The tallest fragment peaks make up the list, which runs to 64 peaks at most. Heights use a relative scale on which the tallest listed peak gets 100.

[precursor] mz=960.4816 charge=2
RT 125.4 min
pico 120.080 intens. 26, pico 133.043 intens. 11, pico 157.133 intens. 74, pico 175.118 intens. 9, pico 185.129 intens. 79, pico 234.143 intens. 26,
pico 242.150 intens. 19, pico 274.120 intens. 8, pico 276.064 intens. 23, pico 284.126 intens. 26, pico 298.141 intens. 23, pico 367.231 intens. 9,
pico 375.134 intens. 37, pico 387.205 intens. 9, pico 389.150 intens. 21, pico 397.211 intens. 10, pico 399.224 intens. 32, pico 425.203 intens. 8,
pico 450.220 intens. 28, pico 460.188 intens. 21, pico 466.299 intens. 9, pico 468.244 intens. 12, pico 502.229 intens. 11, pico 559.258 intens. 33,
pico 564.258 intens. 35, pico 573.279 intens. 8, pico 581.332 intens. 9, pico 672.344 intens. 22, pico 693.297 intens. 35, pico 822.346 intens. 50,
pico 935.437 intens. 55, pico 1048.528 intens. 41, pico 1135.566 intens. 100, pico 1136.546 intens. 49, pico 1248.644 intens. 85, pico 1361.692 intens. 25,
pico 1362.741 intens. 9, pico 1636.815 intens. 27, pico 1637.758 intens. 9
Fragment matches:
* 234.143 = y(2) +SK
* 450.220 = y(4) +SE
* 564.258 = y(5) +N
* 693.297 = y(6) +E
* 822.346 = y(7) +E
* 935.437 = y(8) +I
* 1048.528 = y(9) +I
* 1135.566 = y(10) +S
* 1248.644 = y(11) +I
* 1361.692 = y(12) +I
* 185.129 = b(2) +AI
* 399.224 = b(4) +VD
* 559.258 = b(5) +C(+57.02)
* 672.344 = b(6) +I
* 157.133 = a(2)
* 274.120 = internal C(+57.02)I
* 276.064 = internal DC(+57.02)
* 375.134 = internal VDC(+57.02)
* 387.205 = internal C(+57.02)II
* 389.150 = internal DC(+57.02)I
* 133.043 = immonium C(cam)
Candidate: AIVDC(+57.02)IISIIEENSESK
Certainty: firm
Alternatives: none found
Modifications: carbamidomethylation on C5 | Elemental formula: C81H138N20O31S | Theoretical neutral mass: 1918.9558 Da | Intensity explained: 74% | Organism: Rattus norvegicus | Precursor neutral mass: 1918.949 Da | Order taken from the database: A1-I2, V3-D4, S14-E15, S16-K17

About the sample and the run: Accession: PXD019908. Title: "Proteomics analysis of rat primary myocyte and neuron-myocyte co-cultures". Organism(s): Rattus norvegicus. Sample details: material: neonatal cardiomyocyte and sympathetic neuron co-culture cells; treatment: co-culture with sympathetic stellate neurons. Digestion enzyme: trypsin. Instrument of acquisition: Q Exactive.